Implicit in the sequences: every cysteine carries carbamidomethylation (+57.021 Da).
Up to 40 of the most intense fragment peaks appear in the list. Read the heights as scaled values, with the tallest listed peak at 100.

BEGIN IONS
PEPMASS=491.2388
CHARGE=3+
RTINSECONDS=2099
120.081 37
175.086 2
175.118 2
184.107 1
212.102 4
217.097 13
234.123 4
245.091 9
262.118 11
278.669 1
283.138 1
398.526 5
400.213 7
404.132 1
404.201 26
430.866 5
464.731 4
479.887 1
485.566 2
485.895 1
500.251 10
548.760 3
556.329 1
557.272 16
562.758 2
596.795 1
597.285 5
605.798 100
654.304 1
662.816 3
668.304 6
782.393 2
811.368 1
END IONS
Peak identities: y_1 +R at 175.118, y_4 +RPQ at 556.329, y_4^2+ at 278.669, y_7^2+ +GGE at 400.213, y_8^2+ +E at 464.731, y_9^2+ +A at 500.251, y_10^2+ +N at 557.272, y_11^2+ +P at 605.798, y_11^3+ at 404.201, y_12^2+ +N at 662.816, b_2 +FN at 262.118, y_7-NH3 at 782.393, y_10-NH3^2+ at 548.760, y_11-H2O^2+ at 596.795, y_11-NH3^2+ at 597.285, y_12-NH3^2+ at 654.304, b_2-NH3 at 245.091, a_2 at 234.123, precursor-NH3^3+ at 485.566, internal-NP-CO at 184.107, internal-NP at 212.102, internal-PNA at 283.138, Imm-F at 120.081
Interpretation: FNPNAEGGERPQR (prob. 0.99)
Modified residues: none | Elemental formula: C61H94N22O21 | Monoisotopic mass: 1470.6964 Da | Explained intensity: 87% | Observed mass: 1470.695 Da

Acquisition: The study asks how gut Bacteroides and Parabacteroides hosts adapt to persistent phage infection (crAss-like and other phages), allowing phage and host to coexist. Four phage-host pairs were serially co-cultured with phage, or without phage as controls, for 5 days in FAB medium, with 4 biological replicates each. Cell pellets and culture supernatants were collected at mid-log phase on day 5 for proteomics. Proteolysis was carried out with trypsin. MS/MS on Orbitrap Exploris 480, fragmentation by HCD.